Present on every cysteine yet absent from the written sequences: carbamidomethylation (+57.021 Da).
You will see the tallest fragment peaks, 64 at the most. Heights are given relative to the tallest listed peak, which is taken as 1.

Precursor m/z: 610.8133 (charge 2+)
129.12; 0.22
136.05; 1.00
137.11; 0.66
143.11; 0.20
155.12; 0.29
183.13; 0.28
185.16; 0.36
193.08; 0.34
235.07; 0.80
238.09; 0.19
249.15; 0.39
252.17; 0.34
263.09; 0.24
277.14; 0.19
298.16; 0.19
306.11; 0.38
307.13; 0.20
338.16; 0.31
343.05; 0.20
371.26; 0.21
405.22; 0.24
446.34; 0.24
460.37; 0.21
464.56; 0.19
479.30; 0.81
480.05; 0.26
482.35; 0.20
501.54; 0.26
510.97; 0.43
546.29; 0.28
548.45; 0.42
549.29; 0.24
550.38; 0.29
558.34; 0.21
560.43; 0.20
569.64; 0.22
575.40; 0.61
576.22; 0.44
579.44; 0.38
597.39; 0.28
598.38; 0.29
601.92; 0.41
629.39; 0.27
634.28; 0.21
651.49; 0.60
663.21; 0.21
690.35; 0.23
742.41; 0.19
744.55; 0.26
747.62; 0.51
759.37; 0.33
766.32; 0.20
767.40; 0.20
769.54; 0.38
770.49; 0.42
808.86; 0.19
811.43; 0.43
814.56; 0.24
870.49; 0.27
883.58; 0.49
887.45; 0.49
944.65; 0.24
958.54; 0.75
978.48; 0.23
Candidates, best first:
1) YVFCTAPINK(+8.01) [99%]
Modified residues: a heavy SILAC label on K10
Theoretical neutral mass: 1219.6151 Da
Share of listed intensity explained: 23%
Organism: Homo sapiens
Neutral mass: 1219.612 Da
Interpreted peaks: 155.12 [y1], 235.07 [a2], 263.09 [b2], 479.30 [y4], 550.38 [y5], 601.92 [parent-H2O^2+], 651.49 [y6], 742.41 [b6], 811.43 [y7], 958.54 [y8]

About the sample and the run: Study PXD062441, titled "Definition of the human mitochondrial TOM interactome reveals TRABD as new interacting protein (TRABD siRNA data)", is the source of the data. The sample is from Homo sapiens. Sample conditions: strain: HEK293 Flp-In T-REx; material: whole cell lysate; medium: SILAC DMEM high glucose with 10% dialyzed FBS; time: 72 h after siRNA transfection; silac mix: TRABD siRNA versus non-targeting siRNA. The protein sample was treated with trypsin for digestion. Tandem mass spectra were obtained on Orbitrap Ascend by means of HCD fragmentation. MS2 resolution: low (0.5 m/z tolerance).